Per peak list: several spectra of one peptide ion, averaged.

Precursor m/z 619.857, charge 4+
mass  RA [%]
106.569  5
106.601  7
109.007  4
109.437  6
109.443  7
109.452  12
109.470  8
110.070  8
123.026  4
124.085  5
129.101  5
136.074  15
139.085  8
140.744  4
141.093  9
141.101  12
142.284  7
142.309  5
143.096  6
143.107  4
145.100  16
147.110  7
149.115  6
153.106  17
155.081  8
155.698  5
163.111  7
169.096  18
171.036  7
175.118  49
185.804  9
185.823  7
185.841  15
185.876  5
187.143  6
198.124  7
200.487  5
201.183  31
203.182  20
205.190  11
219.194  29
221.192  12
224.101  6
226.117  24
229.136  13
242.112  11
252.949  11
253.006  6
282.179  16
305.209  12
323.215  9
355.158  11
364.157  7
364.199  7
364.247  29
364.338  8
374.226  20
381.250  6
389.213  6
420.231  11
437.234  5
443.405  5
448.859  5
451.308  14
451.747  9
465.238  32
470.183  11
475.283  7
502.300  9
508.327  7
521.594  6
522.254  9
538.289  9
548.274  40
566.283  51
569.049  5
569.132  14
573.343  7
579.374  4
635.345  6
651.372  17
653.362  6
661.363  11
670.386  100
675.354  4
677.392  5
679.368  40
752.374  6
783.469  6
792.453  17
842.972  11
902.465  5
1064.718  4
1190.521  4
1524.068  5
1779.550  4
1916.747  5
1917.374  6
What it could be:
1. (itraq8)-C(cam)TILPQEDK(itraq8)IPAIVN(deam)R | 99%
PTMs: an iTRAQ 8-plex tag on the N-terminus, carbamidomethylation on C1, an iTRAQ 8-plex tag on K9 and deamidation on N15; Chemical formula: C95[13C]14H186N28[15N]2O32S; Monoisotopic mass: 2475.3981 Da; Bonds covered: 10 of 15; Source protein: Alanine aminotransferase 2, mitochondrial (ALAAT2, Q9LDV4); Protein positions: 511-526; Species: Arabidopsis thaliana; Order not fixed by the main ion series: P5-K9, V14-N15
What each peak is: 175.118 [y1+] | 282.179 [internal IPA] | 305.209 [cleaved tag] | 355.158 [internal PQE] | 381.250 [internal PAIV] | 389.213 [y3+] | 437.234 [a1+] | 465.238 [b1+] | 470.183 [internal PQED] | 502.300 [y4+] | 538.289 [a2+] | 548.274 [b2-H2O+] | 566.283 [b2+] | 573.343 [y5+] | 651.372 [a3+] | 653.362 [y6-NH3+] | 661.363 [b3-H2O+] | 670.386 [y6+] | 679.368 [b3+] | 783.469 [y7+] | 792.453 [b4+] | 842.972 [y12++]

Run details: Biological source: Arabidopsis thaliana. These are HCD spectra.